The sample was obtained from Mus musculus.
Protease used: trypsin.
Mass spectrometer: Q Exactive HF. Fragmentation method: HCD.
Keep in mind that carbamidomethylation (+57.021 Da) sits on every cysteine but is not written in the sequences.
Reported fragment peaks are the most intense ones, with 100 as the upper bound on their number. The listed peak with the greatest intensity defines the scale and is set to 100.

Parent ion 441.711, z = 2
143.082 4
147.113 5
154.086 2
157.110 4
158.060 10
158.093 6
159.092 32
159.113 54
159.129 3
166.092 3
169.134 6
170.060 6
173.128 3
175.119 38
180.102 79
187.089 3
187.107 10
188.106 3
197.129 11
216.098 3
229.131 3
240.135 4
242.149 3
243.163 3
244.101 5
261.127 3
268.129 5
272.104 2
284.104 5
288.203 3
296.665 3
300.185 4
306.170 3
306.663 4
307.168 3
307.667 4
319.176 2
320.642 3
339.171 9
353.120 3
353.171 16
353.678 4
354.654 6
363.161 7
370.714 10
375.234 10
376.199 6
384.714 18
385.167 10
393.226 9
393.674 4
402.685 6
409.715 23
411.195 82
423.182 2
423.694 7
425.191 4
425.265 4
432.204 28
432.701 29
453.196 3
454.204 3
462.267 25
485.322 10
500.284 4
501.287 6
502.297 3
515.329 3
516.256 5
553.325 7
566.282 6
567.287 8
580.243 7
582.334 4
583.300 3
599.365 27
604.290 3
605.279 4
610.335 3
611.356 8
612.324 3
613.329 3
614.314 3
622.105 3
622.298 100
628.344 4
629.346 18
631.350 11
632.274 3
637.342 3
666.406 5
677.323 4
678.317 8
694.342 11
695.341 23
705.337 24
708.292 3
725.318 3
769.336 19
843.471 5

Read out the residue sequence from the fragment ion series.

The precursor appears at m/z 441.711 with charge 2+; its neutral mass is 881.407 Da.

y series, C-terminal end first, starting from the mass of water plus a proton (19.018):
y1 175.119: +156.101 = R
y2 288.203: +113.084 = L/I
y3 375.234: +87.031 = S
y4 462.267: +87.033 = S
y5 622.298: +160.031 = C(+57.02)
y6 769.336: +147.038 = M(+15.99)
The last y ion falls 113.08 short of MH+, which corresponds to L/I

The spectrum is assigned to LM(+15.99)CSSLR, calculated mass 881.410 Da. These steps cannot tell L from I.

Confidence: confident, 99%
Peak labels:
- y1, 175.12
- y2, 288.20
- y3, 375.23
- y4, 462.27
- y5, 622.30
- y6, 769.34
- y6^2, 385.17
- b2, 261.13
- y1-18, 157.11
- y1-17, 158.09
- y5-18, 604.29
- y6-64, 705.34
- y6-64^2, 353.17
- b2-64, 197.13
- precursor-64^2, 409.72